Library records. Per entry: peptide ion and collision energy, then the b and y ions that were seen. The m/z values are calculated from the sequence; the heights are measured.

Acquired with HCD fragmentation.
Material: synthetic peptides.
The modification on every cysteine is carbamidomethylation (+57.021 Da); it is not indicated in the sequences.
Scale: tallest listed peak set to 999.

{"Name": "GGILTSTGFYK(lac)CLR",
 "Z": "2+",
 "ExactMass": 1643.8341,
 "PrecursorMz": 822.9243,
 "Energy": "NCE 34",
 "peak_list": [[115.050,159,"b2"],[175.119,874,"y1"],[228.134,762,"b3"],[288.203,172,"y2"],[341.218,999,"b4"],[442.266,811,"b5"],[529.298,361,"b6"],[558.779,604,"y8 2+"],[630.346,451,"b7"]]}

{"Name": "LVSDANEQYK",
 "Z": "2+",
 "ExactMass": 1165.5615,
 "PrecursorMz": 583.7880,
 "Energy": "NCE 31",
 "peak_list": [[147.113,746,"y1"],[213.160,530,"b2"],[300.192,31,"b3"],[310.176,151,"y2"],[341.164,130,"y5 2+"],[415.219,36,"b4"],[438.235,308,"y3"],[477.712,76,"y8 2+"],[486.256,83,"b5"],[527.246,14,"y9 2+"],[567.277,408,"y4"],[681.320,139,"y5"],[752.357,186,"y6"],[867.384,246,"y7"],[954.416,999,"y8"],[1053.485,84,"y9"]]}

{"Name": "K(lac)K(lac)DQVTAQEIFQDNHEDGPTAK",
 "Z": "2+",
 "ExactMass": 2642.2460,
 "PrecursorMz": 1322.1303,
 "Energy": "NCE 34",
 "peak_list": [[218.150,626,"y2"],[401.239,999,"b2"],[473.272,650,"y5"],[516.266,699,"b3"],[644.325,504,"b4"],[743.393,246,"b5"],[854.400,225,"y8"],[1083.470,222,"y10"],[1358.597,504,"y12"]]}